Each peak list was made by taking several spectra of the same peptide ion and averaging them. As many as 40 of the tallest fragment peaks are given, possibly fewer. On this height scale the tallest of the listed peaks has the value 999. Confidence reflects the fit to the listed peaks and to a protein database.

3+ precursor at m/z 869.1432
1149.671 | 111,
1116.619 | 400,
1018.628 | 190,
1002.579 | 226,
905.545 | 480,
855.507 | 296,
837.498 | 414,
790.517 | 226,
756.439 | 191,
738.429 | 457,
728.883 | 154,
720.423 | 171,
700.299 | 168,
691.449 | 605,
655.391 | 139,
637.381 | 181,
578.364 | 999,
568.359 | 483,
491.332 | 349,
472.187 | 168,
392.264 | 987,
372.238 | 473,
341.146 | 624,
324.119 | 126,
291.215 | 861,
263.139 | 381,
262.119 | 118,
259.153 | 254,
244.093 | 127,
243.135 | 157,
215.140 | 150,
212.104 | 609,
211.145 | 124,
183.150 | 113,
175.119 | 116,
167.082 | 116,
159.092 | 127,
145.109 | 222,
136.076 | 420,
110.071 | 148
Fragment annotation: whole tag = 145.109; internal LP-CO = 183.150; internal LP = 211.145; internal NP = 212.104; internal NE = 244.093; b1 = 259.153; internal FN = 262.119; y1 = 291.215; internal PNE = 341.146; b2 = 372.238; y2 = 392.264; internal PNEM = 472.187; y3 = 491.332; b4 = 568.359; y4 = 578.364; b5-H2O = 637.381; b5 = 655.391; y5 = 691.449; internal PNEMID = 700.299; b6-H2O = 738.429; b6 = 756.439; y6 = 790.517; b7-H2O = 837.498; b7 = 855.507; y7 = 905.545; b8 = 1002.579; y8 = 1018.628; b9 = 1116.619; y9 = 1149.671
What it could be:
1. (itraq4)-NLPVSTVFNPNEMIDVISVTK(itraq4), probability 0.99
Monoisotopic mass: 2604.4077 Da
Explained intensity: 84%
Cleavages seen: 17 of 20
Order not shown by the fragments: P3-V4, P10-E12

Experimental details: Sample species: Plasmodium falciparum. These are HCD spectra.